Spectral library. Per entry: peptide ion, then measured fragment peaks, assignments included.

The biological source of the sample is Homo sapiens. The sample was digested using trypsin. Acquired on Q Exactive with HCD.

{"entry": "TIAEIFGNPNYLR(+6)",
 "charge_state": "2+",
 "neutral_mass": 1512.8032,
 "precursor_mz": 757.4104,
 "peaks": [[1299.679, 44.9, "y11"], [1230.739, 5.5], [1229.718, 20.9], [1228.680, 27.3], [1131.683, 8.9], [1099.600, 39.7, "y9"], [994.607, 6.0], [986.516, 100.0, "y8"], [983.561, 5.6], [927.573, 11.5], [921.546, 6.3], [839.447, 61.1, "y7"], [822.472, 8.2], [782.424, 11.9, "y6"], [668.383, 37.9, "y5"], [651.356, 5.8, "y5-NH3"], [614.869, 62.6], [566.344, 8.4], [415.219, 34.8, "b4"], [397.209, 10.7, "b4-H2O"], [387.225, 7.9, "a4"], [314.171, 15.9, "internal IAE"], [294.224, 5.8, "y2"], [286.176, 24.7, "b3"], [285.156, 6.1], [268.166, 6.5, "b3-H2O"], [215.139, 62.0, "b2"], [211.144, 5.7], [201.087, 25.3, "internal AE"], [187.144, 98.5, "a2"], [186.088, 47.6], [183.150, 5.2], [181.139, 12.3, "y1"], [173.093, 6.5, "internal AE-CO"], [169.061, 6.6], [155.082, 6.7], [147.113, 9.1], [129.103, 5.5], [120.081, 12.4, "F immonium"], [101.072, 8.9]]}
Posterior probability: 99%

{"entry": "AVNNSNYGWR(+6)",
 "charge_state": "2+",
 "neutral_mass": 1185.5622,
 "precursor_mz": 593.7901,
 "peaks": [[1016.468, 84.1, "y8"], [999.424, 26.7], [973.454, 19.4], [903.429, 11.6], [902.413, 23.5], [789.375, 17.1], [788.383, 41.3, "y6"], [747.423, 7.6], [701.345, 25.9, "y5"], [587.305, 23.8, "y4"], [549.263, 9.4, "y9-H2O 2+"], [475.301, 8.4], [424.241, 32.8, "y3"], [412.210, 16.8], [367.222, 8.2, "y2"], [355.071, 92.6], [336.946, 6.7], [299.062, 19.5], [285.011, 54.0], [244.108, 7.3, "internal GW"], [239.096, 27.1], [229.093, 12.6, "internal NN"], [213.160, 7.5], [212.069, 11.6], [201.100, 8.2, "internal NN-CO"], [185.166, 15.2], [184.071, 6.6], [181.140, 17.5, "y1"], [178.295, 5.9], [171.113, 44.7, "b2"], [167.056, 14.6], [161.887, 5.9], [159.092, 6.9, "W immonium"], [156.973, 6.1], [150.634, 5.4], [143.129, 8.7], [143.118, 100.0, "a2"], [116.235, 6.6]]}
Posterior probability: 99%

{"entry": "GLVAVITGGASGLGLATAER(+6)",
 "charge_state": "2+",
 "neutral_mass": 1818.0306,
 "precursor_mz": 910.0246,
 "peaks": [[1478.810, 11.6, "y16"], [1379.766, 60.7, "y15"], [1320.586, 9.2], [1318.592, 28.1], [1266.673, 100.0, "y14"], [1165.629, 66.8, "y13"], [1109.595, 8.6], [1108.614, 25.7, "y12"], [1092.495, 10.7], [1051.574, 13.1, "y11"], [980.546, 25.8, "y10"], [934.439, 10.7], [893.507, 20.2, "y9"], [723.407, 18.3, "y7"], [660.304, 8.4], [553.373, 8.6, "b6"], [553.301, 9.3, "y5"], [454.304, 8.2], [440.288, 46.7, "b5"], [412.295, 18.6, "a5"], [395.265, 8.9], [355.197, 9.0], [341.219, 78.0, "b4"], [337.187, 12.9], [327.203, 9.7], [313.223, 10.5, "a4"], [270.181, 43.5, "b3"], [254.149, 9.3], [244.166, 12.7], [228.135, 10.9, "internal GLG"], [225.160, 12.8], [200.103, 12.8], [199.108, 11.8], [197.130, 11.2], [181.140, 16.2, "y1"], [171.113, 22.9, "b2"], [169.134, 10.8], [157.134, 8.8], [120.081, 15.4], [104.053, 11.7]]}
Posterior probability: 99%

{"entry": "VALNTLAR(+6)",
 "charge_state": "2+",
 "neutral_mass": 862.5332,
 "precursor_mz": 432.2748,
 "peaks": [[840.535, 39.1], [767.382, 40.0], [764.473, 61.3, "y7"], [748.441, 10.0], [693.438, 88.1, "y6"], [676.404, 9.9, "y6-NH3"], [653.361, 22.1], [636.342, 38.9], [580.353, 100.0, "y5"], [563.326, 17.9, "y5-NH3"], [466.309, 38.2, "y4"], [396.245, 10.7], [387.728, 11.0], [365.263, 12.7, "y3"], [362.026, 9.8], [335.174, 15.9], [229.101, 11.3], [228.134, 10.4, "internal LN"], [210.951, 29.4], [208.954, 21.1], [201.107, 25.6], [185.166, 9.7], [185.129, 10.0, "internal AL"], [181.140, 24.5, "y1"], [175.120, 23.5], [173.129, 12.5], [171.113, 81.3, "b2"], [169.098, 15.9], [157.134, 23.8, "internal AL-CO"], [157.085, 10.1], [155.128, 10.7], [153.103, 31.1, "b2-H2O"], [147.113, 15.2], [143.118, 67.8, "a2"], [137.117, 28.1], [136.076, 23.4], [130.087, 11.8], [129.103, 19.9], [120.081, 14.5], [104.054, 17.8]]}
Posterior probability: 99%